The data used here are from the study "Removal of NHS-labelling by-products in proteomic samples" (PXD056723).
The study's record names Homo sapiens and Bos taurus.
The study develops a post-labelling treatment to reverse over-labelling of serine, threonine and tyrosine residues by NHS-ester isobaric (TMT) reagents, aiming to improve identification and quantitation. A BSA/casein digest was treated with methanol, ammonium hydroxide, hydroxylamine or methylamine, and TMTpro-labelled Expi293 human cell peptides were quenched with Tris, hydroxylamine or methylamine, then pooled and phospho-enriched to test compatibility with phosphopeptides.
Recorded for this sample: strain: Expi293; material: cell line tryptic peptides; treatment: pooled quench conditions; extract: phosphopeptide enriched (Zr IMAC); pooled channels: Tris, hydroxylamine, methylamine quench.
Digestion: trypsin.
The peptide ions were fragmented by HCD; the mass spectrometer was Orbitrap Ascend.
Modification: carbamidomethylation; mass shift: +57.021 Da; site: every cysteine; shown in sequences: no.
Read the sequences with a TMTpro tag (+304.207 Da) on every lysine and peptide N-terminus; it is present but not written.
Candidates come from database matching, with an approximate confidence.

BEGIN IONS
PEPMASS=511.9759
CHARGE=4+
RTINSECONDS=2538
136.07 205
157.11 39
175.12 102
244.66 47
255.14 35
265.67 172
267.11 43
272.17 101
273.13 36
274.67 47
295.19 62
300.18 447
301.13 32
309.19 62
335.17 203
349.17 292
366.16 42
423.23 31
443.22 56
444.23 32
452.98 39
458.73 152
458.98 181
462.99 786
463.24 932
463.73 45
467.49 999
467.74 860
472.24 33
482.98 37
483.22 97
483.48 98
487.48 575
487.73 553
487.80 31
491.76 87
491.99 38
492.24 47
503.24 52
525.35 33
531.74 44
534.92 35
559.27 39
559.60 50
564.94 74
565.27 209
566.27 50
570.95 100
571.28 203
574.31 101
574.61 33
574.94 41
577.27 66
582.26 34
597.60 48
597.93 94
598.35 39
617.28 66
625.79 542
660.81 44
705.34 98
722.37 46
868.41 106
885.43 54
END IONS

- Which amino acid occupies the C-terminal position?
  R, that is, arginine.

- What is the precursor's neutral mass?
  That works out to 2043.874 Da: (m/z − 1.00728) × 4.

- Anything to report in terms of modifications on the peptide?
  Yep: phosphorylation on S1 and phosphorylation on S3.

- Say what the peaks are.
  {"immonium Y": 136.07, "y1-H2O": 157.11, "y1": 175.12, "y2-NH3": 255.14, "b2-H3PO4^2+": 265.67, "y2": 272.17, "b3-H3PO4^2+": 349.17, "PMH internal": 366.16, "y6^2+": 443.22, "precursor-H3PO4^4+": 487.48, "precursor-H3PO4^4+ 13C": 487.73, "y7-NH3^2+": 503.24, "b6-H3PO4^2+": 531.74, "y4-NH3": 574.31, "y8^2+": 577.27, "y9-NH3^2+": 617.28, "y9^2+": 625.79, "y5-NH3": 705.34, "y5": 722.37, "y6-NH3": 868.41, "y6": 885.43}

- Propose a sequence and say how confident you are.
  S[Phospho]RS[Phospho]PMHYMYRPR, 99%

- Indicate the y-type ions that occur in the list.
  y1, y2, y5, y6, y8 and y9.

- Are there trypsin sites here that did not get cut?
  The number of missed sites is 1: after R2.

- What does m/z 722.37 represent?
  At m/z 722.37 the ion is y5, which denotes the last 5 residues (MYRPR), charge 1+.